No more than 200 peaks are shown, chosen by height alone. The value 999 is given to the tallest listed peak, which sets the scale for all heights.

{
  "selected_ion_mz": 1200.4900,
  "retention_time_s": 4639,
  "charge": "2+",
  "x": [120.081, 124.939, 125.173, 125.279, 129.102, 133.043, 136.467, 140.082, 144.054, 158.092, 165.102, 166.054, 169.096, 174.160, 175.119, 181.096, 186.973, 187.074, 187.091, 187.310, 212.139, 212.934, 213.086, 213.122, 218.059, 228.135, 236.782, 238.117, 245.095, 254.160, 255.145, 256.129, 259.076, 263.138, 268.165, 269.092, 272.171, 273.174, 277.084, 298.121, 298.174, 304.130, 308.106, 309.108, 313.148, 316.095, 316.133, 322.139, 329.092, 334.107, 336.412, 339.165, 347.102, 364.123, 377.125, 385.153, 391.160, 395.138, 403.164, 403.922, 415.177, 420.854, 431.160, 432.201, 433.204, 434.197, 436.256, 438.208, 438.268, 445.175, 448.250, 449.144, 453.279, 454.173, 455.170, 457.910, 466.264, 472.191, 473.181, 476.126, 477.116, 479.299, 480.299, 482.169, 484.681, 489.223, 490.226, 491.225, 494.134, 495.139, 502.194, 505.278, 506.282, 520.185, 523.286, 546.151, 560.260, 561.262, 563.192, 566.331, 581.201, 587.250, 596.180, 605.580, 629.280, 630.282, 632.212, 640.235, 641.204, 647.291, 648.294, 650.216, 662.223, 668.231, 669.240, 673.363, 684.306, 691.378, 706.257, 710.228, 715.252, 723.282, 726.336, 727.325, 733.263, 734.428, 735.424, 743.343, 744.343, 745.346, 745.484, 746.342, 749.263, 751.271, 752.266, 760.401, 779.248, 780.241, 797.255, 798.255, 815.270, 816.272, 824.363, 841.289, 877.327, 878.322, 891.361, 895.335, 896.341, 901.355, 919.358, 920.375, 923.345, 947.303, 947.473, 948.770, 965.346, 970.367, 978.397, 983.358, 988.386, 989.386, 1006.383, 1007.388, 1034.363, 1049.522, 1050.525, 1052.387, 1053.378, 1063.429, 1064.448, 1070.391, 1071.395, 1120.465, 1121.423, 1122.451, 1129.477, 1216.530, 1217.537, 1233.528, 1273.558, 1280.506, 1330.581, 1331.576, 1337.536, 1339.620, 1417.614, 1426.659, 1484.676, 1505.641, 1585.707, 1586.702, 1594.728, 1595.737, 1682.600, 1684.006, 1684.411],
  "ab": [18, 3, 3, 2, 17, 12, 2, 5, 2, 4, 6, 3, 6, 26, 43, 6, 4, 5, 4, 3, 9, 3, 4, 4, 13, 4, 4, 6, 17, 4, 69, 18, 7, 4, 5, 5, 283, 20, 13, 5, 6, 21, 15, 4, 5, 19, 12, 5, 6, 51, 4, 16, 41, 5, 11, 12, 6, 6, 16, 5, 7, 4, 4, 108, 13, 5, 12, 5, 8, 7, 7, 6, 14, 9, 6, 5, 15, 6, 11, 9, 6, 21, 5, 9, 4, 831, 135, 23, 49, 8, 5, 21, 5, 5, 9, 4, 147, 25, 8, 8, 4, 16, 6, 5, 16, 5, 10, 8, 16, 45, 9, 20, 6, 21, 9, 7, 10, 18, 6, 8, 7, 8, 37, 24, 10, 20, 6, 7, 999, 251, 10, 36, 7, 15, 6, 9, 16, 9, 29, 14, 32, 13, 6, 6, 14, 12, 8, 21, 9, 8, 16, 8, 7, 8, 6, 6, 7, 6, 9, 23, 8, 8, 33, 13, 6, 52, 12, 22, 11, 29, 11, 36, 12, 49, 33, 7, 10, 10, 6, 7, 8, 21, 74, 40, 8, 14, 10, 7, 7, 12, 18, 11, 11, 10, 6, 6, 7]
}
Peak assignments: 175.119 (y1 +R), 272.171 (y2 +P), 432.201 (y3 +C(cam)), 489.223 (y4 +G), 560.260 (y5 +A), 647.291 (y6 +S), 744.343 (y7 +P), 895.335 (y8 +C(triox)), 1063.429 (y10 +PA), 1233.528 (y12 +LG), 1330.581 (y13 +P), 1417.614 (y14 +S), 1585.707 (y16 +PA), 322.139 (b3 +SSF), 482.169 (b4 +C(cam)), 668.231 (b6 +GE), 815.270 (b7 +M(ox)), 983.358 (b9 +PA), 1070.391 (b10 +S), 1337.536 (b13 +PLG), 1505.641 (b15 +PA), 158.092 (y1-NH3), 254.160 (y2-H2O), 255.145 (y2-NH3), 415.177 (y3-NH3), 472.191 (y4-NH3), 629.280 (y6-H2O), 726.336 (y7-H2O), 727.325 (y7-NH3), 877.327 (y8-H2O), 304.130 (b3-H2O), 650.216 (b6-H2O), 751.271 (b7-CH4SO), 797.255 (b7-H2O), 919.358 (b9-CH4SO), 965.346 (b9-H2O), 1052.387 (b10-H2O), 1216.530 (b12-CH4SO), 454.173 (a4), 640.235 (a6), 169.096 (internal PA), 218.059 (internal C(cam)G), 238.117 (internal PAS-H2O), 245.095 (internal M(ox)P), 256.129 (internal PAS), 259.076 (internal EM(ox)-H2O), 268.165 (internal PLG), 277.084 (internal EM(ox)), 298.174 (internal SPL), 308.106 (internal FC(cam)), 313.148 (internal PSAG), 316.095 (internal GEM(ox)-H2O), 316.133 (internal M(ox)PA), 329.092 (internal C(cam)GE-H2O), 334.107 (internal GEM(ox)), 347.102 (internal C(cam)GE), 377.125 (internal SFC(cam)-H2O), 395.138 (internal SFC(cam)), 403.164 (internal M(ox)PAS), 431.160 (internal GEM(ox)P), 436.256 (internal PLGPA), 445.175 (internal EM(ox)PA), 466.264 (internal PASPL), 473.181 (internal PSAGC(cam)), 494.134 (internal C(cam)GEM(ox)), 523.286 (internal PASPLG), 587.250 (internal PLGPAC(triox)), 120.081 (Imm-F), 133.043 (Imm-C(cam)), 273.174 (y2 iso1), 309.108 (internal FC(cam) iso1), 433.204 (y3 iso1), 490.226 (y4 iso1), 491.225 (y4 iso2), 495.139 (internal C(cam)GEM(ox) iso1), 561.262 (y5 iso1), 630.282 (y6-H2O iso1), 648.294 (y6 iso1), 669.240 (b6 iso1), 745.346 (y7 iso1), 798.255 (b7-H2O iso1), 816.272 (b7 iso1), 896.341 (y8 iso1), 1071.395 (b10 iso1), 1217.537 (b12-CH4SO iso1), 1331.576 (y13 iso1), 1586.702 (y16 iso1)
First choice: SSFC(cam)GEM(ox)PASPLGPAC(triox)PSAGC(cam)PR
Conf.: 0.90
Formula: C96H150N28O36S4
Monoisotopic mass: 2398.9650 Da
Precursor mass error: +0.2 ppm
Bond coverage: 16 of 22
Protein match: Solute carrier family 15 member 3 (SLC15A3, Q8IY34)
Location: 128-150
Taxon: Homo sapiens
Residues the ladder does not order: S1-F3, G5-E6, P8-A9, L12-G13, P14-A15

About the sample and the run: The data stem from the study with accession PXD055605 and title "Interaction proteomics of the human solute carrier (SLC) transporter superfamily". The sample originates from Homo sapiens. Recorded for this sample: strain: HEK 293 Jump In T-REx; material: cells; genotype: overexpression of strep-HA-tagged SLC15A3; treatment: doxycycline induction; dose: 1 µg/mL doxycycline; time: 24 h induction; medium: high-glucose DMEM with 10% FBS; extract: StrepTactin affinity purification. Proteolysis: trypsin. Data were collected with HCD fragmentation on Q Exactive.